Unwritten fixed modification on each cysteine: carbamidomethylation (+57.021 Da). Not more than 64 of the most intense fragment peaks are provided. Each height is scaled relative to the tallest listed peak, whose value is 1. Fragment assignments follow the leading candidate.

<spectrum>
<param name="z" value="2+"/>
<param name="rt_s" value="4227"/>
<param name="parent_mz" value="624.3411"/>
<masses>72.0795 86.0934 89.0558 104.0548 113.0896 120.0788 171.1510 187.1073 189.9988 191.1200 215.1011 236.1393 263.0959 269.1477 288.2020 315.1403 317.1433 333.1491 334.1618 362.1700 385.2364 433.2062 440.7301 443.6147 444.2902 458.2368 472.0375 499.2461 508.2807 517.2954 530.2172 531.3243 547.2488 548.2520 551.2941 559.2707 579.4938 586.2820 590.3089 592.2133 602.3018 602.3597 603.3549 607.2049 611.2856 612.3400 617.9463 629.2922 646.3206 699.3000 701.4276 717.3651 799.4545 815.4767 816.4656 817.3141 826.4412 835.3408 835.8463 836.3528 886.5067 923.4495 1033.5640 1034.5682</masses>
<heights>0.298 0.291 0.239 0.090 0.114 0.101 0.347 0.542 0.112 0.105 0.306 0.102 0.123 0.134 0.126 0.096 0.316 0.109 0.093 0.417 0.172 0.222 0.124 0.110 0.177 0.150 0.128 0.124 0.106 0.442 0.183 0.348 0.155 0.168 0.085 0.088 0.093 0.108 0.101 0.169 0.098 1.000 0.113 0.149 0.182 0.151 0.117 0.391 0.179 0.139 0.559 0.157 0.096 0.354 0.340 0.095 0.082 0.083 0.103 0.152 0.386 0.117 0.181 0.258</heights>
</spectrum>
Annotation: 288.2020 [y2+ +LR], 444.2902 [y4+ +GV], 531.3243 [y5+ +S], 602.3597 [y6+ +A], 701.4276 [y7+ +V], 815.4767 [y8+ +N], 886.5067 [y9+ +A], 1033.5640 [y10+ +F], 517.2954 [y10++], 215.1011 [b2+ +DV], 362.1700 [b3+ +F], 433.2062 [b4+ +A], 547.2488 [b5+ +N], 646.3206 [b6+ +V], 717.3651 [b7+ +A], 508.2807 [y10-H2O++], 530.2172 [b5-NH3+], 629.2922 [b6-NH3+], 187.1073 [a2+], 72.0795 [V immonium], 120.0788 [F immonium]
Top candidate: DVFANVASGVLR
How sure: 99%
PTMs: none
Matched intensity: 52%
Cleavages seen: 8 of 11
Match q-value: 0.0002
Residues the ladder does not order: D1-V2, G9-V10, L11-R12

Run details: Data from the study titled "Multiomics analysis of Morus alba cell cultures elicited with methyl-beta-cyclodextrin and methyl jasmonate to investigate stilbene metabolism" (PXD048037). The sample material stems from Morus alba. Sample conditions: material: suspension culture cells; extract: total protein, phenol extraction, tryptic digest; time: 72 h. The protease used was trypsin. Spectra were acquired by CID fragmentation; the instrument was 6550 iFunnel Q-TOF LC/MS.